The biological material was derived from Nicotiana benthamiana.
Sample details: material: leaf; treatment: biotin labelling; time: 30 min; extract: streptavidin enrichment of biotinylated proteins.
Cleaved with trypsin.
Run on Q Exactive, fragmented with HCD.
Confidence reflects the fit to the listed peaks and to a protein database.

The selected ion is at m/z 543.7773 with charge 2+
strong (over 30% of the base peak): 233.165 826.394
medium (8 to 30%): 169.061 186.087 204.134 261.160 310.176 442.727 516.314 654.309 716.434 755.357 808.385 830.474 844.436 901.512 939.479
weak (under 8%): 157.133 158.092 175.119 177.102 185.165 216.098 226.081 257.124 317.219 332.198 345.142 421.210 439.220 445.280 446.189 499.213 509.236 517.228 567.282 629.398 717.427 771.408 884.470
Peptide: FLATSQEYK
Confidence in the match: very strong
Close rivals: n/a
PTMs: none; Chemical formula: C50H75N11O16; Error: +0.7 ppm; Bonds covered: 7 of 8; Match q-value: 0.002; Observed mass: 1085.540 Da
Fragment ions:
216.098	SQ internal
233.165	a2
261.160	b2
310.176	y2
332.198	b3
345.142	SQE internal
421.210	y3-H2O
439.220	y3
446.189	TSQE internal
567.282	y4
654.309	y5
755.357	y6
808.385	y7-H2O
826.394	y7
939.479	y8